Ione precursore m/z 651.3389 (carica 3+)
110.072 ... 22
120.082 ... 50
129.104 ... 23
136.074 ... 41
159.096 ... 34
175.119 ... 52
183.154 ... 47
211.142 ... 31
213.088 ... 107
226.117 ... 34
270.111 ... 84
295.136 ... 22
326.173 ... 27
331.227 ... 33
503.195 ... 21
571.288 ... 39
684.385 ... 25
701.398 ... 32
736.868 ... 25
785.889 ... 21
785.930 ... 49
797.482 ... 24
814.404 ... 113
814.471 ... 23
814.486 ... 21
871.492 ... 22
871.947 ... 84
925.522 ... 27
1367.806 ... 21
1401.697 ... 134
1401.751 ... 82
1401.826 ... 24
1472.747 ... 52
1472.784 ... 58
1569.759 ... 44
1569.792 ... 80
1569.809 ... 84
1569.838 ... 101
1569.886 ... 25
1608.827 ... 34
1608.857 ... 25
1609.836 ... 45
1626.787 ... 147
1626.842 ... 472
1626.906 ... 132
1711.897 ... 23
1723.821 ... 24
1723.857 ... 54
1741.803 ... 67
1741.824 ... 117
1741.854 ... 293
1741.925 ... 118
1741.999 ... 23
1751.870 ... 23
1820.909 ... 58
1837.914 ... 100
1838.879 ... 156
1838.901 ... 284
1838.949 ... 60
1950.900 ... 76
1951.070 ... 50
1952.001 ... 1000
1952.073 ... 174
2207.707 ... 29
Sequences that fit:
1. LPDGPAGSWEQLIQERR - 0.99
Monoisotopic mass: 1950.9912 Da | Precursor mass error: +1.9 ppm | Intensity explained: 56% | From protein: Tumor necrosis factor ligand superfamily member 14 (TNFSF14, O43557) | Position in protein: 72-88 | Species: Homo sapiens | Residues whose order the peaks leave open: G7-Q11, I13-E15
Labelled peaks: y1 (175.12) | y2 (331.23) | y5 (701.40) | y6 (814.49) | y11 (1401.70) | y12 (1472.75) | y12++ (736.87) | y13 (1569.81) | y14 (1626.84) | y15 (1741.85) | y16 (1838.90) | b2 (211.14) | b3 (326.17) | y4-NH3 (571.29) | y5-NH3 (684.39) | y6-NH3 (797.48) | y7-NH3 (925.52) | y14-H2O (1608.83) | y14-NH3 (1609.84) | y15-H2O (1723.86) | y16-H2O (1820.91) | a2 (183.15) | parent (1952.00) | internal-GPA (226.12) | internal-PDG (270.11)

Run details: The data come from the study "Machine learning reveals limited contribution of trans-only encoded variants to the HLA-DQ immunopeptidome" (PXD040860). The sample is from Homo sapiens. These peptides were analyzed without prior protease digestion. Spectrometer: TripleTOF 5600.